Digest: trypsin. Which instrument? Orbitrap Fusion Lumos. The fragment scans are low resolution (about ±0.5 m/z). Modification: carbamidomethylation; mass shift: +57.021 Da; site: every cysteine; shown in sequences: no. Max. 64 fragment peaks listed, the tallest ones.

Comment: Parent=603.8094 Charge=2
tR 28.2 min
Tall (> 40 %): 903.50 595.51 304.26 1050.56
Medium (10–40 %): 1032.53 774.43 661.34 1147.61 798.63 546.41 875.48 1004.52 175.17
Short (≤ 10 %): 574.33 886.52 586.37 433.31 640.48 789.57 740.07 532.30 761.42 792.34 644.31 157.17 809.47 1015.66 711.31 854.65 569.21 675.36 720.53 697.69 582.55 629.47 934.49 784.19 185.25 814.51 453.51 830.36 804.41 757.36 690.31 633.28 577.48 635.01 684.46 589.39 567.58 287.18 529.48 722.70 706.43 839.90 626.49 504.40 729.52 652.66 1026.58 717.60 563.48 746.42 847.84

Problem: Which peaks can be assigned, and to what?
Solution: y1 +R at 175.17; y4 +LEE at 546.41; y5 +E at 675.36; y7 +EV at 903.50; y8 +F at 1050.56; b4 at 532.30; b5 +E at 661.34; b8 +LEE at 1032.53; y1-H2O at 157.17; b5-NH3 at 644.31; b7-NH3 at 886.52; a6 at 746.42; a7 at 875.48; a8 at 1004.52; b2 or y2 at 304.26; y6 or b6 at 774.43

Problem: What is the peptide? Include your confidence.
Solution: RFEVELEER
Confidence in the match: confident

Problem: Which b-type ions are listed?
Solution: b4, b5 and b8.

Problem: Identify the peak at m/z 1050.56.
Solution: The identity of the m/z 1050.56 peak is y8: the last 8 residues (FEVELEER), charge 1+.

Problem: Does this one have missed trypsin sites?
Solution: 1 (after R1).

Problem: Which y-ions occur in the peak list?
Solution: y1, y4, y5, y7 and y8.